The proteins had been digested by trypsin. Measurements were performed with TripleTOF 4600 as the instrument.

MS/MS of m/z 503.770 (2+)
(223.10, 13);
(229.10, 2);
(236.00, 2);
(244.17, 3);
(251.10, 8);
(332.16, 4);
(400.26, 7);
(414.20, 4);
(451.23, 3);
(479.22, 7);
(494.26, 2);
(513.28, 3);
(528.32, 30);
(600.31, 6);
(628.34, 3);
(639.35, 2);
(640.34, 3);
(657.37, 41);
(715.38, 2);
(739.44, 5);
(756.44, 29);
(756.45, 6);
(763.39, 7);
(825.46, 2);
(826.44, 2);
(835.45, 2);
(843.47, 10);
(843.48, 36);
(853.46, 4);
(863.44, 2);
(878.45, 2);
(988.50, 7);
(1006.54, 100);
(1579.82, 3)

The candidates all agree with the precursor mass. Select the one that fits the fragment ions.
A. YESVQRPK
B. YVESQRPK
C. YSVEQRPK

Option C.

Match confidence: 0.99
Explained peaks: 244.17 = y(2), 528.32 = y(4), 657.37 = y(5), 756.44 = y(6), 843.47 = y(7), 251.10 = b(2), 479.22 = b(4), 763.39 = b(6), 639.35 = y(5)-H2O, 640.34 = y(5)-NH3, 825.46 = y(7)-H2O, 826.44 = y(7)-NH3, 332.16 = b(3)-H2O, 223.10 = a(2), 1006.54 = precursor, 513.28 = int VEQR